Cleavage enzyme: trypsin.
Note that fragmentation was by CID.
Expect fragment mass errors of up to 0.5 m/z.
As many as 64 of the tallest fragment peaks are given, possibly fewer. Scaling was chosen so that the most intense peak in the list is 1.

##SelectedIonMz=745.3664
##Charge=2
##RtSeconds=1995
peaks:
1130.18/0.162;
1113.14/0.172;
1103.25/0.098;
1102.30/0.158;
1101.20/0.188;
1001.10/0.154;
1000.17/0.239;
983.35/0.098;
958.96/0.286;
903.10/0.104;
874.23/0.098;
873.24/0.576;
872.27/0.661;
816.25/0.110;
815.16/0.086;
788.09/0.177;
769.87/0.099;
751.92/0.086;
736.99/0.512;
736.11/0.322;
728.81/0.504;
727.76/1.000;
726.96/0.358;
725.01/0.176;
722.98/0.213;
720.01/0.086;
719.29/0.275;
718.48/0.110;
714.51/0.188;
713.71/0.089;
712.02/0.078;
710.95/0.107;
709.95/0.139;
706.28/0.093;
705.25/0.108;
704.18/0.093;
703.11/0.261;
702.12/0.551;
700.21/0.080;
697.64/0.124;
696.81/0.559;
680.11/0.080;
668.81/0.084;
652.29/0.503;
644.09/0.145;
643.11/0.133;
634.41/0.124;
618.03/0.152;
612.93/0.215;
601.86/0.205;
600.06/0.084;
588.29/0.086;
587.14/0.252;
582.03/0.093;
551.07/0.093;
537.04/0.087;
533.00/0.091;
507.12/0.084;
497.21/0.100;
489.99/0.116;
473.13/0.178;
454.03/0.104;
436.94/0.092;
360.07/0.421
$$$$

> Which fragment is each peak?
y3+ at 360.07, y4+ at 473.13, b5+ at 489.99, y10++ at 551.07, y5+ at 587.14, y5+ isotope at 588.29, b6-H2O+ at 600.06, y11++ at 601.86, b6+ at 618.03, y12++ at 652.29, y6+ at 702.12, y6+ isotope at 703.11, parent-H2O++ at 736.11, parent-NH3++ at 736.99, b8+ at 788.09, y7+ at 815.16, y8+ at 872.27, b9+ at 903.10, y9+ or b10-NH3+ at 1000.17, y10+ at 1101.20, y10+ isotope at 1102.30, b11+ at 1130.18

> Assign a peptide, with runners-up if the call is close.
GETTTQGLDNLGQR (high)

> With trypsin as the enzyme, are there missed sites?
No missed cleavages.